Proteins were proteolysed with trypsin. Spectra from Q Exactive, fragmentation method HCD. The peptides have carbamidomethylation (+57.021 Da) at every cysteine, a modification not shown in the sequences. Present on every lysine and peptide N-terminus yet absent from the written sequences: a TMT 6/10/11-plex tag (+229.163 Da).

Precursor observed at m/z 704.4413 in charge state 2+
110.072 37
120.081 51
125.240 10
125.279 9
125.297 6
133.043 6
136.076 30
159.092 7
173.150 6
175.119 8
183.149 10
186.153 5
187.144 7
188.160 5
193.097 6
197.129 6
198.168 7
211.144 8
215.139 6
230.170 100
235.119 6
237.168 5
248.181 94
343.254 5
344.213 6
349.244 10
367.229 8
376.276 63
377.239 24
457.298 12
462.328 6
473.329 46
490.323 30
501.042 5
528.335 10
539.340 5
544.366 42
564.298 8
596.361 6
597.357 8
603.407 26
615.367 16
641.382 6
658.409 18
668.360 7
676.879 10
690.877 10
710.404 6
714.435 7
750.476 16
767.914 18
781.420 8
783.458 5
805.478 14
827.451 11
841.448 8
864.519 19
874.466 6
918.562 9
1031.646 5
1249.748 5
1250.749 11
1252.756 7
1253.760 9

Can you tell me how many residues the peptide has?
Residue count: 8.

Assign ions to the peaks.
120.081 -> imm(F) | 230.170 -> whole tag | 349.244 -> a(1) | 376.276 -> y(1) | 377.239 -> b(1) | 462.328 -> a(2) | 490.323 -> b(2) | 544.366 -> y(3) | 603.407 -> b(3) | 641.382 -> y(4)-NH3 | 658.409 -> y(4) | 750.476 -> b(4) | 805.478 -> y(5) | 864.519 -> b(5) | 918.562 -> y(6) | 1031.646 -> y(7)

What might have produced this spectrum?
FLLFNPAK
Estimated confidence: 99%

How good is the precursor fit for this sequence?
The calculated m/z is 704.4419, so the error is -0.8 ppm.

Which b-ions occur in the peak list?
b1, b2, b3, b4 and b5.